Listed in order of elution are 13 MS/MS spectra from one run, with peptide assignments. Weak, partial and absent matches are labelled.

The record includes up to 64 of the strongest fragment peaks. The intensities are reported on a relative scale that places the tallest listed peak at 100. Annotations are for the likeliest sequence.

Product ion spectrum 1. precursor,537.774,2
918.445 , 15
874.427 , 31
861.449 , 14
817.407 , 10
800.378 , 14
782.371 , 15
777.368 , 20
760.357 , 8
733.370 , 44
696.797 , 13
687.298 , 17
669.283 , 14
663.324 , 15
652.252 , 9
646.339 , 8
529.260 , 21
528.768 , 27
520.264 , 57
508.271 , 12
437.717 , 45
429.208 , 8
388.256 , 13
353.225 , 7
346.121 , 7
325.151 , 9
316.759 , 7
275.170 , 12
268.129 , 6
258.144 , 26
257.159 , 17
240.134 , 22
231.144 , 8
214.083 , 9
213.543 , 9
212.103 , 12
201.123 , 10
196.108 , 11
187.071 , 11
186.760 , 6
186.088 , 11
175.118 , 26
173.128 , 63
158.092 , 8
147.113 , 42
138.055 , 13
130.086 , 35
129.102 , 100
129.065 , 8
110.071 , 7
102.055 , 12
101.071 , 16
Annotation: y1 147.113, y2 275.170, y3 388.256, y5 646.339, y6 733.370, y8 918.445, b4 429.208, b6 687.298, b7 800.378, y1-NH3 130.086, y2-H2O 257.159, y2-NH3 258.144, b2-H2O 196.108, b3-NH3 325.151, b6-H2O 669.283, b7-H2O 782.371, a1 129.102, p-H2O 2+ 528.768, p-NH3 2+ 529.260, GQ-CO internal 158.092, GQ internal 186.088, SEE internal 346.121, immonium Q 101.071, immonium E 102.055
Peptide: [Formyl]-KGQSEEIQK (confidence 0.90)
Elemental formula: C44H75N13O18
Matched intensity: 52%
Cleavages seen: 6 of 8
Protein match: Large ribosomal subunit protein eL24 (Rpl24, Q8BP67)
Species: Mus musculus

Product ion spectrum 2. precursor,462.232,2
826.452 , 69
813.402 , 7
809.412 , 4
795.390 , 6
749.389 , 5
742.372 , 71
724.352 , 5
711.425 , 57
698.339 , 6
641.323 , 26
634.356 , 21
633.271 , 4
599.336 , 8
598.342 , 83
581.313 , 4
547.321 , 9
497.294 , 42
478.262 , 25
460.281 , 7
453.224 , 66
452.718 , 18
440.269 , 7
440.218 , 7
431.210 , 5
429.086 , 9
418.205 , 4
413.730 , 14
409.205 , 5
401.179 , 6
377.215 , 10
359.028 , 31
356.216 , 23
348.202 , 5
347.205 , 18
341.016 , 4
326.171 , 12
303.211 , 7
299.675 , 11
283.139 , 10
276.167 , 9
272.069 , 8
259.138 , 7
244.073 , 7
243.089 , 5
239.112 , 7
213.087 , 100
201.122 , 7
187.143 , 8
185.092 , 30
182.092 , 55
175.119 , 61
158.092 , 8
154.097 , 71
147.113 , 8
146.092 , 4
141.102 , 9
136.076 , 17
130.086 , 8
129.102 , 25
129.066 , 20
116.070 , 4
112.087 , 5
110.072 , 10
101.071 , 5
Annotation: none
Peptide: unassigned

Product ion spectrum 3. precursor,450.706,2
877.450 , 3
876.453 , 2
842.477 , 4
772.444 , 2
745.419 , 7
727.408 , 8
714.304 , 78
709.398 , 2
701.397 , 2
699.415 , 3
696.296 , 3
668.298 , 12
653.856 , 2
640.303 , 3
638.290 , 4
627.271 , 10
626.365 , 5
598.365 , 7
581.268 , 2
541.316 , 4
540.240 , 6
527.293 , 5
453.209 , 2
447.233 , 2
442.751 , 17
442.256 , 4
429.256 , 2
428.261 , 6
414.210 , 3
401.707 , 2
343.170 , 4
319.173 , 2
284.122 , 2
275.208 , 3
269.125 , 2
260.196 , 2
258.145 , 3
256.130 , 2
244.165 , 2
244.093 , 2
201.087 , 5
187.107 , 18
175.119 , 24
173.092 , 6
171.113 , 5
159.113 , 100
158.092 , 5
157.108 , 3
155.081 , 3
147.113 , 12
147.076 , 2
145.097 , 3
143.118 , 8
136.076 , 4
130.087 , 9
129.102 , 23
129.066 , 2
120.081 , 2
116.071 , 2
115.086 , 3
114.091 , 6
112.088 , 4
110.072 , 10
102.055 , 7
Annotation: y1 175.119, y3 453.209, y4 540.240, y5 627.271, y6 714.304, b2 187.107, y1-H2O 157.108, y1-NH3 158.092, y6-H2O 696.296, b3-H2O 256.130, a2 159.113, immonium R-NH3 112.088, immonium Y 136.076
Peptide: SVSSSS[Formyl]YR (confidence 0.85); else anything else (confidence 0.15)
Elemental formula: C36H57N11O16
Matched intensity: 52%
Cleavages seen: 5 of 7
Protein match: Vimentin (Vim, P20152)
Species: Mus musculus

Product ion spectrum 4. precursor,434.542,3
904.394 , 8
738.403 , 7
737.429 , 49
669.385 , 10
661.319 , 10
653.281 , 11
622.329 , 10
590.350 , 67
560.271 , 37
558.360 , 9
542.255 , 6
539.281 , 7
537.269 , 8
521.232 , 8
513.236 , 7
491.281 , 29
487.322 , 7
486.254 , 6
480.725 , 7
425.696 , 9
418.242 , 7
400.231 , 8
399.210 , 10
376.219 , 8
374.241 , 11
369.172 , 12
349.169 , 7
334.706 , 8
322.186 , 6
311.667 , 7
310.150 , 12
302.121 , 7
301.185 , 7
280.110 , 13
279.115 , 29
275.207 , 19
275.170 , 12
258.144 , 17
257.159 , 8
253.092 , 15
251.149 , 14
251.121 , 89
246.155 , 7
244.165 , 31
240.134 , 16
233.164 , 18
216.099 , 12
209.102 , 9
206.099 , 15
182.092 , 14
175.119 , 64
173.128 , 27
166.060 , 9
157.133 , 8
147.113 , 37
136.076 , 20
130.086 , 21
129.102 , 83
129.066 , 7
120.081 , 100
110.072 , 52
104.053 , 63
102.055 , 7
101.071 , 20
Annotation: y1 147.113, y2 244.165, y5 560.271, y6 661.319, y8 904.394, y9 2+ 521.232, b4 513.236, y1-H2O 129.102, y1-NH3 130.086, y5-H2O 542.255, a2 233.164, immonium Q 101.071, immonium H 110.072, immonium F 120.081
Peptide: FIHDQTSS[Formyl]NPK (confidence 0.45); else FIHDQTS[Formyl]SNPK (confidence 0.40); else anything else (confidence 0.15)
Positional isomers that this scan does not fully resolve.
Protein match: Tricarboxylate transport protein, mitochondrial (Slc25a1, Q8JZU2)
Species: Mus musculus

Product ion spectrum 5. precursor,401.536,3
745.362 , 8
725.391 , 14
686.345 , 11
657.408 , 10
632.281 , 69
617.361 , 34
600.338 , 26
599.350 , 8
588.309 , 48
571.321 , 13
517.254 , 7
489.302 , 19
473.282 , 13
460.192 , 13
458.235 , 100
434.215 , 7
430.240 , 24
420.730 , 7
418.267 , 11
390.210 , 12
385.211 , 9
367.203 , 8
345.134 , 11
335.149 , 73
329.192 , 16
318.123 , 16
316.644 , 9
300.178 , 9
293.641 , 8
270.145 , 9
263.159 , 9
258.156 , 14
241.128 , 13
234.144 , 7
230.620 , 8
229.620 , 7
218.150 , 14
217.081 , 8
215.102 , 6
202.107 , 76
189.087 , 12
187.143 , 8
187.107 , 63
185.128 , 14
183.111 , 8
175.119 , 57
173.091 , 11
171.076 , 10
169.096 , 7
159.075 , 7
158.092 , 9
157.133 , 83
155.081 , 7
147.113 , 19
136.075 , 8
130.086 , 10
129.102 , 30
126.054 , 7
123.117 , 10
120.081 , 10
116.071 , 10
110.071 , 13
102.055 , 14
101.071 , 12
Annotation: y1 175.119, y2 335.149, y3 434.215, y4 517.254, y5 632.281, y5 2+ 316.644, y6 745.362, b2 258.156, b3 329.192, b4 458.235, b4 2+ 229.620, b5 571.321, b6 686.345, y1-NH3 158.092, y2-NH3 318.123, b2-NH3 241.128, a4 430.240, immonium E 102.055
Peptide: TRAELDT[Dehydrated]VC[Carbamidomethyl]R (confidence 0.85); else anything else (confidence 0.15)
Elemental formula: C48H83N17O17S
Matched intensity: 38%
Cleavages seen: 8 of 9

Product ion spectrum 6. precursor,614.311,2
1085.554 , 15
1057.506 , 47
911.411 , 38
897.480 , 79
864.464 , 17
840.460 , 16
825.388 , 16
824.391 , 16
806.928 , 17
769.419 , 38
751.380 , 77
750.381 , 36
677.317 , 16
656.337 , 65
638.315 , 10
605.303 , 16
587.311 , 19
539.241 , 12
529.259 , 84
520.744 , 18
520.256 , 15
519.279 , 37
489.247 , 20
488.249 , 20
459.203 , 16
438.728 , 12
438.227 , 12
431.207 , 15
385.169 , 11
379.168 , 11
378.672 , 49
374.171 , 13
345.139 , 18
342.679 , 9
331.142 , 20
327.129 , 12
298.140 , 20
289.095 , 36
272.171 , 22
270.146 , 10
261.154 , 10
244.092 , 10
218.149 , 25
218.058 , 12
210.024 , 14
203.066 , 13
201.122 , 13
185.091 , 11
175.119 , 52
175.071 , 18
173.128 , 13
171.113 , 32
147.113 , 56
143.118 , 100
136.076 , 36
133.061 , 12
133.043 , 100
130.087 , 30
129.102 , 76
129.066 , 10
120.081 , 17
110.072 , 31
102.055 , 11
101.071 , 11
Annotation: y1 147.113, y2 218.149, y5 519.279, y6 656.337, y7 769.419, y8 840.460, y9 897.480, y10 1057.506, y10 2+ 529.259, b2 171.113, b3 331.142, b5 459.203, b9 911.411, y1-H2O 129.102, y1-NH3 130.087, y2-NH3 201.122, y10-H2O 2+ 520.256, y10-NH3 2+ 520.744, a2 143.118, a5 431.207, p-H2O 2+ 605.303, GA-CO internal 101.071, GA internal 129.066, SS[Formyl]-CO internal 175.071, SS[Formyl] internal 203.066, C[Carbamidomethyl]G internal 218.058, C[Carbamidomethyl]GA internal 289.095, immonium H 110.072, immonium C(cam) 133.043
Peptide: GLC[Carbamidomethyl]GAIHSS[Formyl]VAK (confidence 0.45); else GLC[Carbamidomethyl]GAIHS[Formyl]SVAK (confidence 0.45)
Positional isomers that this scan does not fully resolve.
Protein match: ATP synthase F(1) complex subunit gamma, mitochondrial (Atp5f1c, Q91VR2)
Species: Mus musculus

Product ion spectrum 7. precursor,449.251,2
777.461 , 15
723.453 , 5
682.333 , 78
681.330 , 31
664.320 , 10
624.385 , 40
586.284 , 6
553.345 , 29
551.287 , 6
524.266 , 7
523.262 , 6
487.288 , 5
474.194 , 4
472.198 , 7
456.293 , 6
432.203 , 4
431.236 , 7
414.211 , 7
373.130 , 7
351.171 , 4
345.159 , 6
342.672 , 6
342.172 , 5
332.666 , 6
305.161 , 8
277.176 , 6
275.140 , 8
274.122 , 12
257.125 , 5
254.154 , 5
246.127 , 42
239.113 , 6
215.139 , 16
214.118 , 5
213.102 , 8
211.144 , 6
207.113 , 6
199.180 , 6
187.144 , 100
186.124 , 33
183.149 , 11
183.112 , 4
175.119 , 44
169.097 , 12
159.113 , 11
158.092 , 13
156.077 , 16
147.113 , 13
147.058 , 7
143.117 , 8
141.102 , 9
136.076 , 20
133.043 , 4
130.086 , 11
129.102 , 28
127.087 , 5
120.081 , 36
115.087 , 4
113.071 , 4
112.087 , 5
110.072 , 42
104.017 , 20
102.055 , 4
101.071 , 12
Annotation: y1 175.119, y4 456.293, y5 553.345, y5 2+ 277.176, y6 624.385, y7 723.453, b2 274.122, b3 345.159, y1-NH3 158.092, a1 147.058, a2 246.127, immonium R-NH3 112.087
Peptide: C[Propionamide]VAPPALR (confidence 0.90)
Elemental formula: C39H68N12O10S
Matched intensity: 24%
Cleavages seen: 5 of 7
Protein match: Platelet glycoprotein Ib beta chain (Gp1bb, P56400)
Species: Mus musculus

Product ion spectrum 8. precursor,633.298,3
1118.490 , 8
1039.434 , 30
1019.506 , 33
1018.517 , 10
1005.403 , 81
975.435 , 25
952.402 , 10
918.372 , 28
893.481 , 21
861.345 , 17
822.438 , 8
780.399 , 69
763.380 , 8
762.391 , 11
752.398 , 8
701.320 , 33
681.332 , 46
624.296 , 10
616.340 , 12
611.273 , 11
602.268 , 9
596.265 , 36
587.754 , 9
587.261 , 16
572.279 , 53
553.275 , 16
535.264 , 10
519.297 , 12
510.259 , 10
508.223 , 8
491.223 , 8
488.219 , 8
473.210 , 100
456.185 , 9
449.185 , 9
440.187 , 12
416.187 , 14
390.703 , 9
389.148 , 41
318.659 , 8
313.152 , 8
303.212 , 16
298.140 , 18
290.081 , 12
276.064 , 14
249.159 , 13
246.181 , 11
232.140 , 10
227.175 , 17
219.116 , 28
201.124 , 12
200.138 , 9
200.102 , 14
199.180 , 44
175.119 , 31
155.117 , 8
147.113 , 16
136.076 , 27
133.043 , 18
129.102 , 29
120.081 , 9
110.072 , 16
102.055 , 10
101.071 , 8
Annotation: none
Peptide: unassigned

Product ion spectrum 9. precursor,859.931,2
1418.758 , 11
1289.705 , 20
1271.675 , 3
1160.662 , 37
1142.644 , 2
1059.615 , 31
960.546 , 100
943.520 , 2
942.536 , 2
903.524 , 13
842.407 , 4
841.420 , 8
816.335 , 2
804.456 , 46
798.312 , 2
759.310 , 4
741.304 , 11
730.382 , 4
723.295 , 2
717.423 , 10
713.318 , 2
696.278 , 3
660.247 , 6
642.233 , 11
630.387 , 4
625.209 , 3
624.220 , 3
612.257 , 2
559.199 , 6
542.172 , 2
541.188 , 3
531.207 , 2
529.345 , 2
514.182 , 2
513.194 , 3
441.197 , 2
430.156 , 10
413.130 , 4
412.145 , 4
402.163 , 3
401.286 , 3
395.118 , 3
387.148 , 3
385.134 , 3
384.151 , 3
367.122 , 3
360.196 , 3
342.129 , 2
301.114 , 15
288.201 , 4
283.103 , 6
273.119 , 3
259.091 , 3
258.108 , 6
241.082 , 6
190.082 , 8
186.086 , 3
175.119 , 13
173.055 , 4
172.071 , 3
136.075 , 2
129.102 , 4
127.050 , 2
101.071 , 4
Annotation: y1 175.119, y2 288.201, y3 401.286, y4 529.345, y5 630.387, y6 717.423, y7 804.456, y8 903.524, y9 960.546, y10 1059.615, y11 1160.662, y12 1289.705, y13 1418.758, b2 173.055, b3 301.114, b4 430.156, b5 559.199, b6 660.247, b7 759.310, b8 816.335, y9-H2O 942.536, y9-NH3 943.520, y11-H2O 1142.644, b3-H2O 283.103, b4-H2O 412.145, b4-NH3 413.130, b5-H2O 541.188, b5-NH3 542.172, b6-H2O 642.233, b7-H2O 741.304, a3 273.119, a4 402.163, a5 531.207, GQ internal 186.086, EE-H2O internal 241.082, QE internal 258.108, EE internal 259.091, QEE internal 387.148, immonium Q 101.071
Peptide: N[Deamidated]GQEETVGVSSTQLIR (confidence 0.98)
Elemental formula: C70H119N21O29
Matched intensity: 84%
Cleavages seen: 14 of 15

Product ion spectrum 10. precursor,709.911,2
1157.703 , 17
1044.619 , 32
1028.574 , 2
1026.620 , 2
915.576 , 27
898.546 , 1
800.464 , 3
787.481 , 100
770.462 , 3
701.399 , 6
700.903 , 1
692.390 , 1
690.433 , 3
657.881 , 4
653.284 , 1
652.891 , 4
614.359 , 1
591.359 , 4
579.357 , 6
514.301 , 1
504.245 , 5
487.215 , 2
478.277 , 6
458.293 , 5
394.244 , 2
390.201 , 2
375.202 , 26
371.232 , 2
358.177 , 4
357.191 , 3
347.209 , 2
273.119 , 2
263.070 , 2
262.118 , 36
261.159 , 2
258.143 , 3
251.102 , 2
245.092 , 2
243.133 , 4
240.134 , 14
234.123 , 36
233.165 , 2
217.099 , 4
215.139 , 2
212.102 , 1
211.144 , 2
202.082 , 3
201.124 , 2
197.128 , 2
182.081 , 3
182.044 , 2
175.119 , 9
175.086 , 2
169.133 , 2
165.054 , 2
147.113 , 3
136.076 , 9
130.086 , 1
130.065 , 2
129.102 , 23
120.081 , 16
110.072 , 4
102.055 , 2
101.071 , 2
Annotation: y1 175.119, y4 478.277, y5 591.359, y6 690.433, y7 787.481, y7 2+ 394.244, y8 915.576, y8 2+ 458.293, y9 1044.619, y10 1157.703, y10 2+ 579.357, y11 2+ 652.891, b2 262.118, b3 375.202, b4 504.245, y7-NH3 770.462, y8-NH3 898.546, y9-NH3 2+ 514.301, b2-NH3 245.092, b3-H2O 357.191, b3-NH3 358.177, b4-NH3 487.215, a2 234.123, a3 347.209, p-H2O 2+ 700.903, p-NH3 2+ 701.399, PV-CO internal 169.133, PV internal 197.128, LE-CO internal 215.139, FL-CO internal 233.165, EK-H2O internal 240.134, LE internal 243.133, EK internal 258.143, FL internal 261.159, FLE internal 390.201, immonium E 102.055, immonium F 120.081
Peptide: NFLEKPVLGFVR (confidence 0.99)
Elemental formula: C68H107N17O16
Matched intensity: 82%
Cleavages seen: 9 of 11
Protein match: Band 3 anion transport protein (Slc4a1, P04919)
Species: Mus musculus
Specificity: one end was not made by the enzyme

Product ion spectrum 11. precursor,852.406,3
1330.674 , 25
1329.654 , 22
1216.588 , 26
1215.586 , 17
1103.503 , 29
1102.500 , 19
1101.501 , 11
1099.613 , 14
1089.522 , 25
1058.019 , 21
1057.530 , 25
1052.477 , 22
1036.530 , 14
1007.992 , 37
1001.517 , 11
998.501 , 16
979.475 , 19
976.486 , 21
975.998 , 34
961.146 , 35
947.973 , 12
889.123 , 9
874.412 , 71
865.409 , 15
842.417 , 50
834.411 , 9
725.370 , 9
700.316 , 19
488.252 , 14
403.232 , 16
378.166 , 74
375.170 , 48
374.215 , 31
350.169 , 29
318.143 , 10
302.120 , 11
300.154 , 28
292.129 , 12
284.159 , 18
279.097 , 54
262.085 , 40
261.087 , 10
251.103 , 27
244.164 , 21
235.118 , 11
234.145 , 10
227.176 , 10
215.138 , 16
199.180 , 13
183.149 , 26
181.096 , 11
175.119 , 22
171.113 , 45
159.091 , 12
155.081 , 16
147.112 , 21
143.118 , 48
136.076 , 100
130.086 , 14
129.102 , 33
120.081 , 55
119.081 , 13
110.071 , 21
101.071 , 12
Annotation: y1 147.112, y14 2+ 874.412, y16 2+ 979.475, y17 2+ 1007.992, y18 2+ 1089.522, b2 279.097, b3 378.166, y1-H2O 129.102, y1-NH3 130.086, y14-CH4SO 2+ 842.417, y14-H2O 2+ 865.409, y17-CH4SO 2+ 975.998, y18-CH4SO 2+ 1057.530, b2-H2O 261.087, a2 251.103, a3 350.169, YGP internal 318.143, immonium Q 101.071, immonium H 110.071, immonium F 120.081, immonium Y 136.076, immonium W 159.091
Peptide: [Formyl]-SYVYGPIPHTFDRDWVAM[Oxidation]QTK (confidence 0.30); else S[Formyl]YVYGPIPHTFDRDWVAM[Oxidation]QTK (confidence 0.05); else anything else (confidence 0.65)
Positional isomers that this scan does not fully resolve.

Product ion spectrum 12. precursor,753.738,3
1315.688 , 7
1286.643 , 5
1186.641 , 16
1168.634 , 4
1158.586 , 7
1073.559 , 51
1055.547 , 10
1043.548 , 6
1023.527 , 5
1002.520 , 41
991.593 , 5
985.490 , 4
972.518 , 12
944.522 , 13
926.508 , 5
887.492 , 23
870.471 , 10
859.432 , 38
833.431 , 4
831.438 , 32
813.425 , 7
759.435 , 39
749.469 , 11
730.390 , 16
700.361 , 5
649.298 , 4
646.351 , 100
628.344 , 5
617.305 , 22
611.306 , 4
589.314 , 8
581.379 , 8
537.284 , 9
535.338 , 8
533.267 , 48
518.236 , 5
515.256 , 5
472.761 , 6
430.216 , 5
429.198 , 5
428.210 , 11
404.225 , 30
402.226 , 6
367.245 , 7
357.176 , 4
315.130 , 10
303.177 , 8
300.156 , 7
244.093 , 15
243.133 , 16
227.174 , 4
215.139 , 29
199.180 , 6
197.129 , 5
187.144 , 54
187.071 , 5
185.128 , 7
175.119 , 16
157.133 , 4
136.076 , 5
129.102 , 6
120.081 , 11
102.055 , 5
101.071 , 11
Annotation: y1 175.119, y2 303.177, y3 404.225, y4 533.267, y5 646.351, y6 759.435, y7 887.492, y8 1002.520, y11 1315.688, b2 215.139, b5 581.379, b7 831.438, b8 944.522, b8 2+ 472.761, b9 1073.559, b9 2+ 537.284, b10 1186.641, y4-H2O 515.256, y5-H2O 628.344, y7-NH3 870.471, y8-NH3 985.490, b2-H2O 197.129, b7-H2O 813.425, b8-H2O 926.508, b9-H2O 1055.547, b10-H2O 1168.634, a2 187.144, LA-CO internal 157.133, LA internal 185.128, AD internal 187.071, IL-CO internal 199.180, IL internal 227.174, LE internal 243.133, DQ internal 244.093, LAD internal 300.156, ADQ internal 315.130, DQI internal 357.176, PLR internal 367.245, LADQ internal 428.210, ELAD internal 429.198, PLRC[Trioxidation] internal 518.236, PLRC[Trioxidation]V internal 617.305, PLRC[Trioxidation]VL internal 730.390, immonium Q 101.071, immonium E 102.055
Peptide: TLPLRC[Trioxidation]VLELADQILETQR (confidence 0.85); else anything else (confidence 0.15)
Elemental formula: C96H167N27O33S
Matched intensity: 83%
Cleavages seen: 14 of 18
Protein match: Intercellular adhesion molecule 1 (Icam1, P13597)
Species: Mus musculus

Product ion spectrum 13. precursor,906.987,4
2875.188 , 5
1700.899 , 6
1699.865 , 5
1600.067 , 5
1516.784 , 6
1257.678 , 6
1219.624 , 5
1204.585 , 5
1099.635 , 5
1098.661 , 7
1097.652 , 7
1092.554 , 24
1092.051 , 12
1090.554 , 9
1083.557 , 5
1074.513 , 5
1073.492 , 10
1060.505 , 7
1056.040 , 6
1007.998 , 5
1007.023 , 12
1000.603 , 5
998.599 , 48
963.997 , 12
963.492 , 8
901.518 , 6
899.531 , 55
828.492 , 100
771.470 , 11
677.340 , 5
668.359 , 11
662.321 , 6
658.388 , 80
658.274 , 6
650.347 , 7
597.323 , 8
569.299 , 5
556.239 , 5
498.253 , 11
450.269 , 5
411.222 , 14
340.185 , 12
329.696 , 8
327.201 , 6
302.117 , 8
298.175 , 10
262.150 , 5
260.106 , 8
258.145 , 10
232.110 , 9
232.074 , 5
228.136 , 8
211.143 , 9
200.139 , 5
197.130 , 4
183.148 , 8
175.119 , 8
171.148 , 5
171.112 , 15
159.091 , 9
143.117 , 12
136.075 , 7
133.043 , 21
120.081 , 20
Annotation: y1 175.119, y2 262.150, y6 658.388, y6 2+ 329.696, y7 771.470, y8 828.492, y9 899.531, y9 2+ 450.269, y10 998.599, y11 1097.652, y12 1257.678, b2 171.112, b3 258.145, b6 597.323, b7 668.359, b21 2+ 1092.051, b7-H2O 650.347, a2 143.117, PL-CO internal 183.148, PL internal 211.143, VAG internal 228.136, AC[Carbamidomethyl] internal 232.074, C[Carbamidomethyl]V-CO internal 232.110, C[Carbamidomethyl]V internal 260.106, SPL internal 298.175, VVAG internal 327.201, PLE internal 340.185, PLEA internal 411.222, immonium F 120.081, immonium C(cam) 133.043, b21 2+ iso1 1092.554, y11 iso1 1098.661
Peptide: VASPLEAPIFVVAPHSTFFDGIAC[Carbamidomethyl]VVAGLPSLVSR via the M+1 peak (confidence 0.90)
Elemental formula: C168H263N41O46S
Matched intensity: 73%
Cleavages seen: 14 of 34
Protein match: Lysophosphatidylcholine acyltransferase 2 (Lpcat2, Q8BYI6)
Species: Mus musculus

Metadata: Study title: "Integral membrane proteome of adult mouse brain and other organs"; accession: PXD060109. Species sampled: Mus musculus. The sample: genotype: wild type; material: spleen; extract: integral membrane fraction (carbonate-extracted); time: adult. The proteins had been digested by trypsin.